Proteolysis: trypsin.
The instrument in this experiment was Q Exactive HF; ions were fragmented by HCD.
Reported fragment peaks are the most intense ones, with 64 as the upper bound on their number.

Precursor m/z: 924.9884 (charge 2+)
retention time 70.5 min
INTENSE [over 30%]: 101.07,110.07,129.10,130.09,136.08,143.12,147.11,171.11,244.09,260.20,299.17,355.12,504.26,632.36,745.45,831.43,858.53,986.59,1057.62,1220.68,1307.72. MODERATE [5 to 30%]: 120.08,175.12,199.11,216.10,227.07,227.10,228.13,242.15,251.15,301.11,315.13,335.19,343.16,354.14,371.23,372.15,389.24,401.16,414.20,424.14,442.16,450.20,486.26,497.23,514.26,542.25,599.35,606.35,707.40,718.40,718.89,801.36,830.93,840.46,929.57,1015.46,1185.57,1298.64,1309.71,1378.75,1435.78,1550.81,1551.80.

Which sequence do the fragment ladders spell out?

The neutral mass of the precursor (m/z 924.9884, 2+) is 1847.962 Da.

Start at 19.018 (water plus a proton) and follow the y series from the C-terminus:
y1 147.11: +128.09 = K
y2 260.20: +113.09 = L/I
y3 389.24: +129.04 = E
y4 504.26: +115.02 = D
y5 632.36: +128.10 = K
y6 745.45: +113.09 = L/I
y7 858.53: +113.08 = L/I
y8 929.57: +71.04 = A
y9 986.59: +57.02 = G
y10 1057.62: +71.03 = A
y11 1220.68: +163.06 = Y
y12 1307.72: +87.04 = S
y13 1378.75: +71.03 = A
y14 1435.78: +57.03 = G
y15 1550.81: +115.03 = D
The last y ion falls 298.16 short of MH+, which corresponds to a gap (residues unknown)

b series from the N-terminal end, starting value H+ (1.007):
b2 171.11: +170.10 = maybe A + V, or G + L/I; order not shown
b3 299.17: +128.06 = Q
b4 414.20: +115.03 = D
b ion 542.25: +128.05 = maybe Q, or A + G; order not shown

These steps get as far as [gap 170.10]QDGASYAGALLKDELK, leaving the gaps open. L stands for leucine or isoleucine, which have the same mass.

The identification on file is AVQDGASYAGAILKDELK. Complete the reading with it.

170.10 Da is AV, whose residues add up to 170.106.
The whole peptide comes to 1847.963 Da, against 1847.962 measured.

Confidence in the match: 0.99
Fragment ions: 101.07 Q immonium, 129.10 y_1-H2O, 130.09 y_1-NH3, 136.08 Y immonium, 143.12 a_2, 147.11 y_1, 171.11 b_2, 216.10 GAS internal, 228.13 VQ internal, 242.15 GAI internal, 244.09 QD internal, 260.20 y_2, 299.17 b_3, 301.11 QDG internal, 343.16 VQD internal, 371.23 y_3-H2O, 372.15 QDGA internal, 389.24 y_3, 414.20 b_4, 486.26 y_4-H2O, 504.26 y_4, 542.25 b_6, 632.36 y_5, 718.40 y_14++, 745.45 y_6, 830.93 y_16-H2O++, 831.43 y_16-NH3++, 858.53 y_7, 929.57 y_8, 986.59 y_9, 1057.62 y_10, 1220.68 y_11, 1307.72 y_12, 1378.75 y_13, 1435.78 y_14, 1550.81 y_15